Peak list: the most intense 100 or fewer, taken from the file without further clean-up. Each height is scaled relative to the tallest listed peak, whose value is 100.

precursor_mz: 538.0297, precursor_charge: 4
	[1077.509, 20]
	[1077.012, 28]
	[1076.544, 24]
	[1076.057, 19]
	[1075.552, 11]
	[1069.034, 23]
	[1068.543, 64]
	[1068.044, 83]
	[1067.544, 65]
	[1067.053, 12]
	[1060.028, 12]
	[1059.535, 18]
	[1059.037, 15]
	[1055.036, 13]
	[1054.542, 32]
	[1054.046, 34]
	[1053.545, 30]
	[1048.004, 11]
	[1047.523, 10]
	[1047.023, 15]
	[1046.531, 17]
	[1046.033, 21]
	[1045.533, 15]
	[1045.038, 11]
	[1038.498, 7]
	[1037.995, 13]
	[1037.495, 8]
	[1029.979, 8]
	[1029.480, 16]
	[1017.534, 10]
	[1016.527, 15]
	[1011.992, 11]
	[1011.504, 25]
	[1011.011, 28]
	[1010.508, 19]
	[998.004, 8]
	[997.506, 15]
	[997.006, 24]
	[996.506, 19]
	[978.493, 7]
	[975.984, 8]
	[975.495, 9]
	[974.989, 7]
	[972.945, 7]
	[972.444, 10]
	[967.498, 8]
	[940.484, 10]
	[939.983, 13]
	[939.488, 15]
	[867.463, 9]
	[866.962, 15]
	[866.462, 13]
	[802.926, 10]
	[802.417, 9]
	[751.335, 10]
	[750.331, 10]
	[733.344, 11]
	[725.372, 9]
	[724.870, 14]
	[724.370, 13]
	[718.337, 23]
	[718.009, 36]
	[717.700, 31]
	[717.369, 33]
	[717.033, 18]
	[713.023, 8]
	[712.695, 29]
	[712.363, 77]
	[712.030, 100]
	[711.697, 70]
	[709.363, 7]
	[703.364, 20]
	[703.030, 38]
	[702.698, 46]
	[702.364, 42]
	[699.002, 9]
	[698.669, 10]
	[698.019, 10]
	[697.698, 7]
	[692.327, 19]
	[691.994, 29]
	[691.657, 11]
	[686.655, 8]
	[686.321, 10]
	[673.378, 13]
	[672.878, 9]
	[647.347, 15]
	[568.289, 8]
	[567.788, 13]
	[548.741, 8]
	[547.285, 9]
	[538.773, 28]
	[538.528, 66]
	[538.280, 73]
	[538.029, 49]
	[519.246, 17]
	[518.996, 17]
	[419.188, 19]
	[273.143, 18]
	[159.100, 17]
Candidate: LLLSTDSARQSREEDTSLK, 0.85
Chemical formula: C88H153N27O35; Calculated monoisotopic mass: 2148.1022 Da; Mass error: -5.8 ppm; Intensity explained: 15%; Bond coverage: 3 of 18; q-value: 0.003; Protein: Amino acid transporter heavy chain SLC3A2 (Slc3a2, P10852); Residues: 488-506; Precursor neutral mass: 2148.090 Da
Fragment matches: 547.285 (z5) | 673.378 (c12^2+) | 802.417 (c14^2+) | 1010.508 (c18^2+) | 538.029 (precursor^4+) | 538.280 (precursor^4+ isotope) | 538.528 (precursor^4+ 2nd isotope) | 538.773 (precursor^4+ 3rd isotope) | 1011.011 (c18^2+ isotope) | 1011.504 (c18^2+ 2nd isotope)

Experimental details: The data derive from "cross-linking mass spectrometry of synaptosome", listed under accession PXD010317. The sample is from Mus musculus. Conditions of this sample: run type: fraction series; strain: C57BL/6; material: hippocampus; extract: synaptosome fraction; treatment: DSSO cross-linking; fraction: SCX fraction 17. enzyme=trypsin. Instrument: LTQ Orbitrap Elite, ETD.